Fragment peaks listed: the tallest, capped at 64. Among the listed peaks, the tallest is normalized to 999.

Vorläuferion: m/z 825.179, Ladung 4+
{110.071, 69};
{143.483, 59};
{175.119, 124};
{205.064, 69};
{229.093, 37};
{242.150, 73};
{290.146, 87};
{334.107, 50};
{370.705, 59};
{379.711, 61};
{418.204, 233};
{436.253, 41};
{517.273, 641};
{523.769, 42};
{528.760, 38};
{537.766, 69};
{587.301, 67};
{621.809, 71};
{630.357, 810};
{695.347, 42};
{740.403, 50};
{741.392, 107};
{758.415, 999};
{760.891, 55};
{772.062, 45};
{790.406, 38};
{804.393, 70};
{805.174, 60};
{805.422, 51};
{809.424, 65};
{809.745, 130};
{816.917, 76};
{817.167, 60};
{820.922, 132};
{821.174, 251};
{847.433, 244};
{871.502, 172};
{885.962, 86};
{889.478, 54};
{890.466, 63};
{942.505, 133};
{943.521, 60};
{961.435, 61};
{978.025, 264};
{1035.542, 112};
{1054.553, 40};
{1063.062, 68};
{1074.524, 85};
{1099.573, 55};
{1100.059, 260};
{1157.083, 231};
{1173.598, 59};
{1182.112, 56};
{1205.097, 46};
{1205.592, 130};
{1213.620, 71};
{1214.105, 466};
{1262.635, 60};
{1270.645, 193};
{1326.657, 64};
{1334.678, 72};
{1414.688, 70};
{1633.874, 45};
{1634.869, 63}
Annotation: y1+ +R at 175.119, y2+ +D at 290.146, y3+ +Q at 418.204, y4+ +V at 517.273, y5+ +I at 630.357, y6+ +Q at 758.415, y6++ at 379.711, y7+ +L at 871.502, y7++ at 436.253, y12+ at 1414.688, y18++ at 1063.062, b2+ +M(ox)G at 205.064, b3+ +E at 334.107, b9+ at 961.435, b10+ +I at 1074.524, b10++ at 537.766, b11+ +V at 1173.598, b11++ at 587.301, b14++ +SFL at 760.891, b15+ +L at 1633.874, b16++ +H at 885.962, b17++ +I at 942.505, b18++ +A at 978.025, b19++ +N(deam) at 1035.542, b20++ +E at 1100.059, b21++ +N at 1157.083, b22++ +N at 1214.105, b22+++ at 809.745, b23++ +L at 1270.645, b23+++ at 847.433, b24++ +Q at 1334.678, y6-H2O+ at 740.403, y6-NH3+ at 741.392, y6-H2O++ at 370.705, b10-H2O++ at 528.760, b12-H2O++ at 621.809, b13-H2O++ at 695.347, b22-H2O++ at 1205.097, b22-NH3++ at 1205.592, prec-NH3++++ at 820.922, int(NN) at 229.093, int(LQ) at 242.150, imm. H at 110.071, prec-NH3++++ M+1 at 821.174, b15+ M+1 at 1634.869
Call: M(ox)GETVRPSSIVSFLLHIAN(deam)ENNLQIVQDR
Reliability: 98%
Modified residues: oxidation on M1 and deamidation on N19 | Elemental formula: C142H233N41O47S | Matched intensity: 87% | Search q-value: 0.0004 | Protein match: Condensin complex subunit dpy-26 (dpy-26, G5EGE9) | Species: Caenorhabditis elegans | Measured neutral mass: 3296.687 Da | Stretches of unproven order: M1-G2, T4-S9, S12-L14

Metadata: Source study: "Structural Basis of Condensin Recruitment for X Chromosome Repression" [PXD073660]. Sample origin: Caenorhabditis elegans. The sample: treatment: BS3 cross-linking; dose: 0.5 mM BS3; extract: in-gel trypsin digest of cross-linked bands. Proteins were proteolysed with trypsin. The experiment used Orbitrap Ascend as its mass spectrometer.